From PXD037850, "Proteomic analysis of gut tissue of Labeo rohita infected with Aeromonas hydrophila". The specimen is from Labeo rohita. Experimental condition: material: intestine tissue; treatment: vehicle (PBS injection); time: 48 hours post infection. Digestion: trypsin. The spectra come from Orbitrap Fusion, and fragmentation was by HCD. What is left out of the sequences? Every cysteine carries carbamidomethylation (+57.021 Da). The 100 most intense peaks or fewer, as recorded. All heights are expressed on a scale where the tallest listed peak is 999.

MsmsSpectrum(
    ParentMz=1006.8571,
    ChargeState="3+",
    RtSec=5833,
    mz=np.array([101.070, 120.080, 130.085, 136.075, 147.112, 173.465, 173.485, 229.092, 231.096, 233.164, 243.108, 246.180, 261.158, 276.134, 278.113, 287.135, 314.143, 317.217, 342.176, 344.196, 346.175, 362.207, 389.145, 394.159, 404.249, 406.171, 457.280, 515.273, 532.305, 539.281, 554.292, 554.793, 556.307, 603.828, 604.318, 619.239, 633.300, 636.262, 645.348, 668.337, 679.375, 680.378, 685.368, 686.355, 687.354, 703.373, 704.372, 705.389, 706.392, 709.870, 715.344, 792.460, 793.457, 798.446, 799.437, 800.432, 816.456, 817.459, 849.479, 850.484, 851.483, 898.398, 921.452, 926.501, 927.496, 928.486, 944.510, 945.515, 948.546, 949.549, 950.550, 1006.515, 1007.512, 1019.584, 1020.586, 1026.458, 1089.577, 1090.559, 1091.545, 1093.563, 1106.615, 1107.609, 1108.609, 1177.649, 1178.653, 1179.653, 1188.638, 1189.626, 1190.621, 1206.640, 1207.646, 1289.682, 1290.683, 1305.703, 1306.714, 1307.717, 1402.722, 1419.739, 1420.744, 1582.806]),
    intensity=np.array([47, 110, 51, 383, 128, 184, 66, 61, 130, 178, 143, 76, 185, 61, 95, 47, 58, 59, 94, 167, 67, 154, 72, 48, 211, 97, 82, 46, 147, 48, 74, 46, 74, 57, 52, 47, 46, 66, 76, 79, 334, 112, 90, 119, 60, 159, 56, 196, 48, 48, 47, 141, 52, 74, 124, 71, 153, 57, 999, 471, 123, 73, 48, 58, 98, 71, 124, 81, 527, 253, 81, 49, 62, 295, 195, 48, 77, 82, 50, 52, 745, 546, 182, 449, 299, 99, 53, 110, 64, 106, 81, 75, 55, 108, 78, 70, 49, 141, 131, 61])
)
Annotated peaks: 101.070 immonium Q | 120.080 immonium F | 130.085 y1-NH3 | 136.075 immonium Y | 147.112 y1 | 229.092 internal NN | 231.096 internal TE | 233.164 a2 | 243.108 internal NQ | 246.180 y2 | 261.158 b2 | 276.134 internal FQ | 278.113 internal YN | 287.135 internal QAS | 314.143 internal NQA | 317.217 y3 | 342.176 internal INN | 344.196 b3-H2O | 362.207 b3 | 394.159 internal TEY | 404.249 y4 | 406.171 internal YNQ | 457.280 b4-H2O | 532.305 y5 | 679.375 y6 | 680.378 y6 13C | 685.368 b6-H2O | 703.373 b6 | 704.372 b6 13C | 792.460 y7 | 793.457 y7 13C | 798.446 b7-H2O | 799.437 b7-NH3 | 816.456 b7 | 817.459 b7 13C | 849.479 y8 | 850.484 y8 13C | 851.483 y8 13C2 | 926.501 b8-H2O | 927.496 b8-NH3 | 944.510 b8 | 945.515 b8 13C | 948.546 y9 | 949.549 y9 13C | 950.550 y9 13C2 | 1019.584 y10 | 1020.586 y10 13C | 1089.577 b9-H2O | 1090.559 b9-NH3 | 1106.615 y11 | 1107.609 y11 13C | 1108.609 y11 13C2 | 1177.649 y12 | 1178.653 a10 | 1179.653 a10 13C | 1188.638 b10-H2O | 1189.626 b10-NH3 | 1190.621 b10-NH3 13C | 1206.640 b10 | 1207.646 b10 13C | 1289.682 b11-H2O | 1290.683 b11-H2O 13C | 1305.703 y13 | 1306.714 y13 13C | 1307.717 y13 13C2 | 1402.722 y14-NH3 | 1419.739 y14 | 1420.744 y14 13C | 1582.806 y15
Candidate peptides:
  FLTINNIQYVTEYNQASAVGLFQSAVK - 99%
Mods: none | Chemical formula: C138H212N34O42 | Monoisotopic mass: 3017.5498 Da | Share of listed intensity explained: 84% | Bond coverage: 21 of 26 | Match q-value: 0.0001 | Precursor neutral mass: 3017.549 Da | Stretches of unproven order: F1-L2, I4-N6, Y9-V10, T11-E12